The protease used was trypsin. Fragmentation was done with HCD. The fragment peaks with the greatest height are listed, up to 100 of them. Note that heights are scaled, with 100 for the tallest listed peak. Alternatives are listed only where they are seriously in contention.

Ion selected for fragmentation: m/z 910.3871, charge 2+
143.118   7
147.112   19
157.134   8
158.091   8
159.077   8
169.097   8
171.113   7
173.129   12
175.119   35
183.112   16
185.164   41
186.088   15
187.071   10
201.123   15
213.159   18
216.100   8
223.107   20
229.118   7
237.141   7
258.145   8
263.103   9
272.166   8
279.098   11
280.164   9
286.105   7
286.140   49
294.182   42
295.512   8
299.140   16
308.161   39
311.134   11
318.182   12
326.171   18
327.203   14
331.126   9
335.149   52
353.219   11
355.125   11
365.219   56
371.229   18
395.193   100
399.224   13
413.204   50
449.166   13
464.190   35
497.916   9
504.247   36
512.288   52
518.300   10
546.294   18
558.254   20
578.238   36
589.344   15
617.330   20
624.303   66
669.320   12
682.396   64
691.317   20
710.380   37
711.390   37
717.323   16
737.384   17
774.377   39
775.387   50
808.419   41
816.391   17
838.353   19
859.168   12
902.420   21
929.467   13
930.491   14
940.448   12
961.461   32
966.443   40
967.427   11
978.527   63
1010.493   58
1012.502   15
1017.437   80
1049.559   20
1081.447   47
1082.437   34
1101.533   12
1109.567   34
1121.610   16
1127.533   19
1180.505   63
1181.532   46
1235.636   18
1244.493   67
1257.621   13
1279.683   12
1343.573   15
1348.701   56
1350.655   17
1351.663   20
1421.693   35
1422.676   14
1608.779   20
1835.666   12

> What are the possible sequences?
[Gln->pyro-Glu]-QTLSYYDQM[Oxidation]LNEC[Carbamidomethyl]R (confident, 99%)

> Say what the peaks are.
y1-NH3: 158.091
y1: 175.119
b3-H2O: 308.161
b3: 326.171
y2: 335.149
b4-H2O: 395.193
b4: 413.204
y3: 464.190
b5-H2O: 558.254
y4: 578.238
y5: 691.317
y6: 838.353
y7-CH4SO: 902.420
y8-CH4SO: 1017.437
y8: 1081.447
y9-CH4SO: 1180.505
y9: 1244.493
y10-CH4SO: 1343.573

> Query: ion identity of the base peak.
Identity of m/z 395.193: b4-H2O - the first 4 residues (QTLS), charge 1+ after loss of water.